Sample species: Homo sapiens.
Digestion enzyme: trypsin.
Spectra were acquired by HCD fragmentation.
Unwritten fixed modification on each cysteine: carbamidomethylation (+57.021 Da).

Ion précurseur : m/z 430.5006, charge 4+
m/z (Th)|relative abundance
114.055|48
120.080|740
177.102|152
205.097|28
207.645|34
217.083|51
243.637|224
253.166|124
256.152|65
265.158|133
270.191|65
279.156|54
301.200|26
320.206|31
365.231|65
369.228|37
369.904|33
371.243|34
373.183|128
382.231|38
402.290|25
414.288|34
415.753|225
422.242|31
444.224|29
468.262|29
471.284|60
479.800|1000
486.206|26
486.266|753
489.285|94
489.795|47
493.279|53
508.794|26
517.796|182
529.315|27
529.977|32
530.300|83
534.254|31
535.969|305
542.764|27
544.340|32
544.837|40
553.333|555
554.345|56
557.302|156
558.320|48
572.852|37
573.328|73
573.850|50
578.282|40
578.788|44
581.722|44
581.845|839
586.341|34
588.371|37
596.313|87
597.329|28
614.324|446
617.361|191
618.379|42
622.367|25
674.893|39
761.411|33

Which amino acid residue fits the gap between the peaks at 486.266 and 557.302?
With a residue mass of 71.037, alanine (A) matches the gap of 71.036.

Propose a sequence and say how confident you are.
  IRTDAGFTLRWVRK, probability 99%

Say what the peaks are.
120.080 = F immonium, 177.102 = int. GF-CO, 205.097 = int. GF, 217.083 = int. TD, 243.637 = b(4) 2+, 253.166 = b(2)-NH3, 270.191 = b(2), 279.156 = b(5) 2+, 320.206 = y(7) 3+, 369.228 = y(8) 3+, 371.243 = b(3), 373.183 = int. RTD, 471.284 = y(7)-NH3 2+, 479.800 = y(7) 2+, 486.266 = b(4), 535.969 = y(13) 3+, 553.333 = y(8) 2+, 557.302 = b(5), 573.328 = y(9)-NH3 2+, 581.845 = y(9) 2+, 596.313 = b(6)-H2O, 614.324 = b(6), 617.361 = y(10) 2+

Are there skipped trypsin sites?
3; cleavage was missed after R2, R10 and R13.